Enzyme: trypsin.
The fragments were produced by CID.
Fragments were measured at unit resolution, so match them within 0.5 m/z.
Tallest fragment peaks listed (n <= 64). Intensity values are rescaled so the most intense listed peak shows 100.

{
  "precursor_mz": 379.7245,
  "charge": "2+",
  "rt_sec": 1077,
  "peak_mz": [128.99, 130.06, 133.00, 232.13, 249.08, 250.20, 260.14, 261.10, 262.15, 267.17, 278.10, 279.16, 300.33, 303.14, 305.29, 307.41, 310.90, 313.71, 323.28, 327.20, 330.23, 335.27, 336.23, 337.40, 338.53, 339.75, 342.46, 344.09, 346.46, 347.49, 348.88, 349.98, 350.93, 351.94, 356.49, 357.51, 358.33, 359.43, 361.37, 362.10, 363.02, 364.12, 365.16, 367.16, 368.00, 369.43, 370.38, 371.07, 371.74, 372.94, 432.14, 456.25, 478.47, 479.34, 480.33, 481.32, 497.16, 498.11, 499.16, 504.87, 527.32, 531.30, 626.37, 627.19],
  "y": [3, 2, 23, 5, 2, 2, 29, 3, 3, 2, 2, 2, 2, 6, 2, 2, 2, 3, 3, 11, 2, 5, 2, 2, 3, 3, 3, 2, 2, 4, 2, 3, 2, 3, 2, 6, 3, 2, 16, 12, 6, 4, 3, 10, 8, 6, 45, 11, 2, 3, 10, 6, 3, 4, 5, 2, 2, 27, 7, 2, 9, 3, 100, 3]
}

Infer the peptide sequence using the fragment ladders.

The precursor is at m/z 379.7245, its charge is 2+, and its neutral mass is 757.434 Da.

y series, reading in from the C-terminus, initial value water plus a proton (19.018):
y1 133.00: +113.98 = N
y2 232.13: +99.13 = V
y3 303.14: +71.01 = A
y4 432.14: +129.00 = E
y5 531.30: +99.16 = V
Final y -> MH+: 227.14 = possibly A + R, or K/Q + V, or L/I + N (order not shown)

Series: b; read from: N-terminus; start: a proton (1.007):
b? 327.20: +326.19 = a mass that would fit Y + Y
b? 456.25: +129.05 = E
b? 527.32: +71.07 = A
b? 626.37: +99.05 = V
What is left from the last b ion to MH+ less water: 114.06 = N

So far the sequence reads <227.14>VEAVN, with masses in place of the unread parts.

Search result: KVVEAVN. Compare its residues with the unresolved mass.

227.14: KV, 227.163 by calculation
Calculated mass 757.433 Da; observed 757.434 Da.

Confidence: 95%
Identified fragments:
y1: 133.00
y2: 232.13
y3: 303.14
b3: 327.20
p-H2O 2+: 370.38
y4: 432.14
b4: 456.25
b5: 527.32
y5: 531.30
b6: 626.37
b6 isotope: 627.19